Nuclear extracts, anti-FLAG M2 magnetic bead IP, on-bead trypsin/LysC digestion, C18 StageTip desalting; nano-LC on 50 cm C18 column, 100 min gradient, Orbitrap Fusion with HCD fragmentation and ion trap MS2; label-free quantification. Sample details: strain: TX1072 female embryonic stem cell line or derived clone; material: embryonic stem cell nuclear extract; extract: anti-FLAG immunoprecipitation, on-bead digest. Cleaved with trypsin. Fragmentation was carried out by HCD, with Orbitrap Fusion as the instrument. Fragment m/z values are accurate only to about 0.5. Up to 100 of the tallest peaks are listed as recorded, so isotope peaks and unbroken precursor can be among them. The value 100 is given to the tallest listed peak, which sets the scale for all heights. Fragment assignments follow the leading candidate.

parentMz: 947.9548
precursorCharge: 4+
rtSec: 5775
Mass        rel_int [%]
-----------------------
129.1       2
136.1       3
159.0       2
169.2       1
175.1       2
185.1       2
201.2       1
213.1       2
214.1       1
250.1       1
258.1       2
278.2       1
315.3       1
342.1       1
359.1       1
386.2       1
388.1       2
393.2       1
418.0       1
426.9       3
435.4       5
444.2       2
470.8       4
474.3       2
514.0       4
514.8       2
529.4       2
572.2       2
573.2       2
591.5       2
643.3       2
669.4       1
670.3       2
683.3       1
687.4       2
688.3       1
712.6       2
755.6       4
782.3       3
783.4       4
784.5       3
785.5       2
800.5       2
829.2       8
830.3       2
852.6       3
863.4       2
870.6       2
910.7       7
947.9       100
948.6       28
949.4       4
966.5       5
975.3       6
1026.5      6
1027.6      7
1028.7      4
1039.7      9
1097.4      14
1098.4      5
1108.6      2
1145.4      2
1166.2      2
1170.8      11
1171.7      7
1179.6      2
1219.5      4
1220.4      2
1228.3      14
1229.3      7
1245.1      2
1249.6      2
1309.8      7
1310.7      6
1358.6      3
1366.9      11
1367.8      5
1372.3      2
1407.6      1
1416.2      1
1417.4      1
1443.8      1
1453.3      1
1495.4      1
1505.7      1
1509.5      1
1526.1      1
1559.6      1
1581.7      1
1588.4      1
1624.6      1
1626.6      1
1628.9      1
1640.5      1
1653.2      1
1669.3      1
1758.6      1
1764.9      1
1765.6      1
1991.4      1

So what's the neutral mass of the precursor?
Applying (m/z − 1.00728) × 4 yields 3787.790 Da.

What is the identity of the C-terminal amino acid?
Residue: arginine (R).

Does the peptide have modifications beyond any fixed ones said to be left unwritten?
No, none.

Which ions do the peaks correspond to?
175.1 is y1 +R, 591.5 is y4 +FIR, 418.0 is y6++ +KD, 755.6 is y13++, 829.2 is y14++ +F, 910.7 is y15++ +Y, 975.3 is y16++ +E, 1039.7 is y17++ +E, 1097.4 is y18++ +D, 1170.8 is y19++ +F, 1228.3 is y20++ +D, 1309.8 is y21++ +Y, 1366.9 is y22++ +N, 1416.2 is y23++ +V, 1495.4 is y25++ +SA, 258.1 is b2 +QE, 359.1 is b3 +T, 573.2 is b5 +LT, 687.4 is b6 +N, 800.5 is b7 +I, 529.4 is b10++ +SAV, 342.1 is b3-NH3, 669.4 is b6-H2O, 670.3 is b6-NH3, 782.3 is b7-H2O, 783.4 is b7-NH3, 136.1 is immonium Y

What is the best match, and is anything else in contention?
QETLTNISAVNYDFDEEYFSSTSELAKDFIRR
How sure: high, 99%